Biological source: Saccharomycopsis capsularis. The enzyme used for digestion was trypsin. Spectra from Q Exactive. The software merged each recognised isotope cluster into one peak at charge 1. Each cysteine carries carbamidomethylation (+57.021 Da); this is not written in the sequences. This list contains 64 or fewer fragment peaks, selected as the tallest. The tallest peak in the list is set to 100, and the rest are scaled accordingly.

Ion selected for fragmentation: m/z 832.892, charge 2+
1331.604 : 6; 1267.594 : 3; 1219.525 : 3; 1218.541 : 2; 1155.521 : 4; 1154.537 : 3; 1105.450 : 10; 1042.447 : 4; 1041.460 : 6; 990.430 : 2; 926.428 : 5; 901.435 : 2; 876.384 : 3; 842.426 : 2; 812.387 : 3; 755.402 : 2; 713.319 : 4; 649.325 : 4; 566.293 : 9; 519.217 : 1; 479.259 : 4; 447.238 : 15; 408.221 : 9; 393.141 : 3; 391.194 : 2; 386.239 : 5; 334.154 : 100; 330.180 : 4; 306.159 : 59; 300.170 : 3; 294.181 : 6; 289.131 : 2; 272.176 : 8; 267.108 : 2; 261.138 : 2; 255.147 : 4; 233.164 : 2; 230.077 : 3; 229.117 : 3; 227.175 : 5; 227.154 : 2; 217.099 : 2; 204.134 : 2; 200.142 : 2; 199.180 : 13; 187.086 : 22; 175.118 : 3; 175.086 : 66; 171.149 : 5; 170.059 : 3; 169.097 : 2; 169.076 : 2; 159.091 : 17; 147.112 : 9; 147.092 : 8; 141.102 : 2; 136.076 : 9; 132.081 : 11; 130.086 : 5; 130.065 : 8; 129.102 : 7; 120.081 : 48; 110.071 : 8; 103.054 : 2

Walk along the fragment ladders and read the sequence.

Precursor record: m/z 832.892 | charge 2+ | neutral mass 1663.769 Da.

The y-ion series, read from the C-terminus, with a start of 19.018 (water plus a proton):
y1 147.112: +128.094 = K
y2 294.181: +147.069 = F
y3 408.221: +114.040 = N
y4 479.259: +71.038 = A
y5 566.293: +87.034 = S
y6 713.319: +147.026 = M(+15.99)
y7 876.384: +163.065 = Y
y8 990.430: +114.046 = N
y9 1105.450: +115.020 = D
y10 1218.541: +113.091 = L/I
From the last y ion up to MH+: 446.24 = an open gap

b series from the N-terminal end, starting value H+ (1.007):
b2 334.154: +333.147 = perhaps F + W (order unknown)
b3 447.238: +113.084 = L/I

What the steps support is <333.147>LLDNYM(ox)SANFK; they leave the rest open. Any L could be I.

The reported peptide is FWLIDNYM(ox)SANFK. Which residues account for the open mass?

333.147 Da is FW, whose residues add up to 333.148.
Calculated mass 1663.770 Da; observed 1663.769 Da.

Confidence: 99%
Peak assignments: immonium F 120.081 | y1-H2O 129.102 | y1-NH3 130.086 | immonium Y 136.076 | y1 147.112 | immonium W 159.091 | internal LI-CO 199.180 | internal LI 227.175 | internal ID 229.117 | internal DN 230.077 | internal WL-CO 272.176 | y2 294.181 | internal WL 300.170 | a2 306.159 | b2 334.154 | y3-NH3 391.194 | internal DNY 393.141 | y3 408.221 | b3 447.238 | y4 479.259 | y5 566.293 | y6-CH4SO 649.325 | y6 713.319 | y7-CH4SO 812.387 | y7 876.384 | y8-CH4SO 926.428 | y8 990.430 | y9-CH4SO 1041.460 | y9 1105.450 | y10-CH4SO 1154.537 | y10 1218.541 | y11 1331.604